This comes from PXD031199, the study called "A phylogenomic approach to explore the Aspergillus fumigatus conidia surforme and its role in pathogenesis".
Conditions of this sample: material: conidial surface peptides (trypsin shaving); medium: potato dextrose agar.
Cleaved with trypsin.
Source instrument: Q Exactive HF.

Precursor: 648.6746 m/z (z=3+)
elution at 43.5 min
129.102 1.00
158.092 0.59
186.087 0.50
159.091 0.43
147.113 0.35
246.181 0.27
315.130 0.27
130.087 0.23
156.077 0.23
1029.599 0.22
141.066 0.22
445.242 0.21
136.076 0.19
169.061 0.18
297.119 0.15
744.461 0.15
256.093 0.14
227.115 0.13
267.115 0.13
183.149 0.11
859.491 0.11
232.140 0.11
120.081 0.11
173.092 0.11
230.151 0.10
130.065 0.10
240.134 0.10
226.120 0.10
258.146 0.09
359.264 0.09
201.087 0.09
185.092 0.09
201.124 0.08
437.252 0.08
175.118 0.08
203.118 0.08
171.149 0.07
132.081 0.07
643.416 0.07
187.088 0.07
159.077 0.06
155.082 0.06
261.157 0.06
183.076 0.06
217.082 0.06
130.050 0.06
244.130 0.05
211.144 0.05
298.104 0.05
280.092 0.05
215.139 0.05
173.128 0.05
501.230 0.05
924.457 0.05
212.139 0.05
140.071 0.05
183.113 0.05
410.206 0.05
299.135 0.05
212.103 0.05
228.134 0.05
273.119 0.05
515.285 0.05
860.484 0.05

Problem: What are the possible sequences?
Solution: NAEANADTKGLDTGNLIVK, probability 0.99

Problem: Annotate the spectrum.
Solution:
129.10	y1-18
130.09	y1-17
147.11	y1
158.09	a2
169.06	b2-17
186.09	b2
246.18	y2
273.12	internal-TGN
297.12	b3-18
298.10	b3-17
315.13	b3
359.26	y3
643.42	y6
744.46	y7
859.49	y8
1029.60	y10

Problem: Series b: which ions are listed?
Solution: b2 and b3.

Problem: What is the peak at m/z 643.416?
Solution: m/z 643.416 is assigned as y6, that is, the last 6 residues (GNLIVK), charge 1+.

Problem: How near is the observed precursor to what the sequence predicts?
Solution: The m/z should be 648.6726 in theory, so the error is +3.1 ppm.

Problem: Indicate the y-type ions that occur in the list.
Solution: y1, y2, y3, y6, y7, y8 and y10.